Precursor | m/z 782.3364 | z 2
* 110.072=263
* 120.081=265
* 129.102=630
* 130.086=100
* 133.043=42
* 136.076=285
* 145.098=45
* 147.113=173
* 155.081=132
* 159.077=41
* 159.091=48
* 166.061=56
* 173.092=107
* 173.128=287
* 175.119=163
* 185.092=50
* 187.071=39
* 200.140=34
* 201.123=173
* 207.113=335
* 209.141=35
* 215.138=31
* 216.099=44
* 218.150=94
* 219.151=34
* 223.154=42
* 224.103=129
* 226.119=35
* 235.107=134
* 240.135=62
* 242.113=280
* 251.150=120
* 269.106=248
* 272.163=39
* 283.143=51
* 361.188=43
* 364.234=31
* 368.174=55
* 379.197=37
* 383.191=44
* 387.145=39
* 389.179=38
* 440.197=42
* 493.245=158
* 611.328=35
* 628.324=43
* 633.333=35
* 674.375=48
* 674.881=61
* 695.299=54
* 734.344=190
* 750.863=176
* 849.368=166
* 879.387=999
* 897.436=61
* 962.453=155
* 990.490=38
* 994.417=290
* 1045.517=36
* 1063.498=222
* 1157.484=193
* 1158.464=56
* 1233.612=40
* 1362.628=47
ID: ATSFYDPSSDSGMAK (confidence 99%)
Modified residues: none
Elemental formula: C66H98N16O26S
Monoisotopic mass: 1562.6559 Da
Precursor mass error: +1.5 ppm
Intensity explained: 58%
Bonds covered: 9 of 14
Protein: RNA helicase (DPMN_105108, A0A9D4HE82)
Position in protein: 378-392
Organism: Dreissena polymorpha
Neutral mass: 1562.658 Da
What each peak is: imm F (120.08), y1-H2O (129.10), y1-NH3 (130.09), imm Y (136.08), a2 (145.10), y1 (147.11), b2-H2O (155.08), b2 (173.09), internal PS (185.09), y2-H2O (200.14), y2-NH3 (201.12), internal SF-CO (207.11), y2 (218.15), y2+i (219.15), internal SF (235.11), b3-H2O (242.11), b4-H2O (389.18), y9²⁺ (440.20), y5 (493.25), y7 (695.30), y9 (879.39), y10 (994.42), y11 (1157.48), b11 (1158.46)

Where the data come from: The sample originates from Dreissena polymorpha. Digestion enzyme: trypsin. The experiment used Q Exactive as its mass spectrometer.